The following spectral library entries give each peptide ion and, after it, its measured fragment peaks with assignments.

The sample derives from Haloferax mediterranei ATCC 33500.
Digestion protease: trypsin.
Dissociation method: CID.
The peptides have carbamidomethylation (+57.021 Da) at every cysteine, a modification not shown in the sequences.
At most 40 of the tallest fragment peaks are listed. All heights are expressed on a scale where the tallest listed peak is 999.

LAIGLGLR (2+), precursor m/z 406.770
86.0944 999 imm. L/I
87.0990 116 imm. L/I iso1
102.0555 115
129.1064 33
143.1150 182
148.5791 45
157.1331 765 a2
171.1142 65
179.1386 62
185.1265 663 b2
253.1043 144
253.1907 48
298.2087 132 b3
314.7072 277 y6^2
315.4706 78
328.2045 125
344.4275 171
345.2230 179 y3
346.0548 84
347.8328 37
356.2358 127
365.9110 38
385.2566 49
390.1106 40
440.2990 41
456.6330 77
458.3032 255 y4
468.3128 220 b5
515.3281 974 y5
520.2256 196
552.2328 53
560.2090 108
596.3320 126
628.2159 86
628.4116 881 y6
629.4236 188
646.7991 165
699.4432 234 y7
910.1824 29
1148.5510 28
Chance of being right: 99%